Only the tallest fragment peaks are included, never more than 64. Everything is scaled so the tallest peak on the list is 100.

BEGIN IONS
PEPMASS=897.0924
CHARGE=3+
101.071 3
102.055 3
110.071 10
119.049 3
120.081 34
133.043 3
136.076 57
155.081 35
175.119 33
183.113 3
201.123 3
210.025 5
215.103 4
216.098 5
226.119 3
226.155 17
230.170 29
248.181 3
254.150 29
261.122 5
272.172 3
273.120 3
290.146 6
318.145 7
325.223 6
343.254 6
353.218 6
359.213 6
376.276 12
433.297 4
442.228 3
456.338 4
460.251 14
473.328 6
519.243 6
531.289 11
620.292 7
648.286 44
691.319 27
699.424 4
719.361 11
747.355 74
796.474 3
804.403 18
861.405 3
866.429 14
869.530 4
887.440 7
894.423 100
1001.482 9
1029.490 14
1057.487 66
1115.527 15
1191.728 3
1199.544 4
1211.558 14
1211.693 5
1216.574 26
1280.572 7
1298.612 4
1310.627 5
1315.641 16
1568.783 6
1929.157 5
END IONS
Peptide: (tmt)-EC(cam)EVFYPGVVTNNM(ox)IC(cam)AGLDR
Confidence: 99%
Calculated monoisotopic mass: 2688.2549 Da; Precursor mass error: +0.2 ppm; Share of listed intensity explained: 86%; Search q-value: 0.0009; Protein: Kallikrein-10 (KLK10, O43240); Species: Homo sapiens; Measured neutral mass: 2688.255 Da; Order taken from the database: P7-G8, T11-M14, G18-L19
Peak assignments:
m/z 894.423: b5
m/z 747.355: b4
m/z 1057.487: b6
m/z 136.076: immonium Y
m/z 648.286: b3
m/z 155.081: internal-PG
m/z 120.081: immonium F
m/z 175.119: y1
m/z 230.170: whole tag
m/z 254.150: internal-PGV
m/z 691.319: y6
m/z 1216.574: y11-CH4SO
m/z 804.403: y7
m/z 1315.641: y12-CH4SO
m/z 1115.527: y10-CH4SO
m/z 866.429: a5
m/z 1029.490: a6
m/z 1211.558: b8
m/z 460.251: y4
m/z 719.361: a4
m/z 531.289: y5
m/z 1001.482: y9-CH4SO
m/z 620.292: a3
m/z 1280.572: y11
m/z 318.145: internal-YPG
m/z 887.440: y8-CH4SO
m/z 1568.783: y15-CH4SO
m/z 290.146: y2
m/z 519.243: b2
m/z 353.218: internal-PGVV
m/z 359.213: b1
m/z 1310.627: b9
m/z 216.098: internal-TN
m/z 261.122: internal-YP
m/z 183.113: internal-VT-H2O
m/z 201.123: internal-VT
m/z 102.055: immonium E
m/z 273.120: y2-NH3
m/z 133.043: immonium C(cam)

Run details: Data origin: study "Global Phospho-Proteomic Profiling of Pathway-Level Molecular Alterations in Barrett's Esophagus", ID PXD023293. Sampled organism(s): Homo sapiens. Experimental condition: material: esophageal biopsy; multiplexed: Barrett's esophagus, paired adjacent normal and non-Barrett's control biopsies. The proteins underwent trypsin digestion. What were the spectra measured on? Q Exactive HF-X. The software merged each recognised isotope cluster into one peak at charge 1.